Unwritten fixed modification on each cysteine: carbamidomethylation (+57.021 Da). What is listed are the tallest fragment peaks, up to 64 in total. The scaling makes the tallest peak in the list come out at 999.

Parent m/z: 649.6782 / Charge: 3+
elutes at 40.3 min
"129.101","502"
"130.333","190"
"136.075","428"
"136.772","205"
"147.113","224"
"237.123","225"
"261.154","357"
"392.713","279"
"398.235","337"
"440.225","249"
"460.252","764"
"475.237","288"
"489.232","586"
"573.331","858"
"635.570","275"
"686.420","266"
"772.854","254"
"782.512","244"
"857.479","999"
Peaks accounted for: {"y1": 147.113, "y2": 261.154, "y4": 460.252, "y5": 573.331, "y6": 686.420, "y8": 857.479, "b2++": 129.101, "b8++": 489.232, "int LGNI": 398.235}
Matches:
1) KKEDSIM[Oxidation]ELGNILAQNK - high
Modified residues: oxidation on M7
Precursor error: -0.8 ppm
Bond coverage: 8 of 16
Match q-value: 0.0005
Residues whose order the peaks leave open: E3-E8, G10-N11, A14-Q15

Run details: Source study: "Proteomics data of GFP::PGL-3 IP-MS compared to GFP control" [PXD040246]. The origin of the sample is Caenorhabditis elegans. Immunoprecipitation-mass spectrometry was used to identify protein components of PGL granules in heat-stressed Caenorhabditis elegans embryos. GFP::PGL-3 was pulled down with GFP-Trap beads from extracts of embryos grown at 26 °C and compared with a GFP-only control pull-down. Proteolysis: trypsin. MS instrument: Orbitrap Exploris 480 | fragmentation: HCD.